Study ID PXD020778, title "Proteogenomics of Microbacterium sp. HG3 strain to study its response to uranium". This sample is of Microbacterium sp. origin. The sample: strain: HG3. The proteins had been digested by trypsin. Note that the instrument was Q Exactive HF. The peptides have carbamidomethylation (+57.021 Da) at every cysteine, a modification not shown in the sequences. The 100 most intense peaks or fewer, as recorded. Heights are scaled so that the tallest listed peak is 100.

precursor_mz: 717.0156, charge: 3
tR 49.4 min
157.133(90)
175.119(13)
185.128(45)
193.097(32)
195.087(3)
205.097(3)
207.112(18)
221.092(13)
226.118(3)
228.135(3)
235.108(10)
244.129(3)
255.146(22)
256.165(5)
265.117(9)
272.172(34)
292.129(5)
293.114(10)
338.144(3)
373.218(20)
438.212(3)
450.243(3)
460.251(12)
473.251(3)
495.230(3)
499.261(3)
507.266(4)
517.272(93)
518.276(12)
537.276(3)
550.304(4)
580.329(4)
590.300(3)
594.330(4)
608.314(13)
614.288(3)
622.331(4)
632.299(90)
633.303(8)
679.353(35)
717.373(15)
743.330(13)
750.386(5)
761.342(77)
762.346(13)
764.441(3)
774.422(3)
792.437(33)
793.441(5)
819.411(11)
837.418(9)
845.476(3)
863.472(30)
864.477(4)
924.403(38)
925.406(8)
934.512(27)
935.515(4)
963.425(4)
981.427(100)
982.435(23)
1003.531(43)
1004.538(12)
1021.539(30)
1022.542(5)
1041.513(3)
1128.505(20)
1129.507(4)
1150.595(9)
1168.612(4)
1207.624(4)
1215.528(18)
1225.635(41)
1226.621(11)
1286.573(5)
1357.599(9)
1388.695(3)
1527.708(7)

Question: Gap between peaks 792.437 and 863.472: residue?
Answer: A residue mass of 71.037, that of alanine (A), matches the observed gap of 71.035.

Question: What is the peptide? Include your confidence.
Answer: AIATAGHGIAASFGYEDGSTPR, probability 99%

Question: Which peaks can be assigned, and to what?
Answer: 175.119 = y1, 272.172 = y2, 373.218 = y3, 460.251 = y4, 517.272 = y5, 632.299 = y6, 761.342 = y7, 924.403 = y8, 981.427 = y9, 1128.505 = y10, 1215.528 = y11, 1286.573 = y12, 1357.599 = y13, 1527.708 = y15, 185.128 = b2, 256.165 = b3, 622.331 = b7, 679.353 = b8, 792.437 = b9, 863.472 = b10, 934.512 = b11, 1021.539 = b12, 1168.612 = b13, 1225.635 = b14, 1388.695 = b15, 255.146 = y2-NH3, 499.261 = y5-H2O, 614.288 = y6-H2O, 743.330 = y7-H2O, 963.425 = y9-H2O, 774.422 = b9-H2O, 1003.531 = b12-H2O, 1150.595 = b13-H2O, 1207.624 = b14-H2O, 157.133 = a2, 764.441 = a9, 193.097 = int GY-CO, 195.087 = int GH, 205.097 = int FG, 207.112 = int SF-CO, 221.092 = int GY, 226.118 = int ATA-H2O, 235.108 = int SF, 244.129 = int ATA, 265.117 = int YE-CO, 292.129 = int SFG, 293.114 = int YE, 518.276 = y5 M+1, 633.303 = y6 M+1, 762.346 = y7 M+1, 793.441 = b9 M+1, 864.477 = b10 M+1, 925.406 = y8 M+1, 935.515 = b11 M+1, 982.435 = y9 M+1, 1004.538 = b12-H2O M+1, 1022.542 = b12 M+1, 1129.507 = y10 M+1

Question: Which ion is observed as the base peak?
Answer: For m/z 981.427, the assignment is y9: the last 9 residues (GYEDGSTPR), charge 1+.

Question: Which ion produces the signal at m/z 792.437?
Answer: It is b9 at m/z 792.437: the first 9 residues (AIATAGHGI), charge 1+.

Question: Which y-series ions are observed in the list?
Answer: y1, y2, y3, y4, y5, y6, y7, y8, y9, y10, y11, y12, y13 and y15.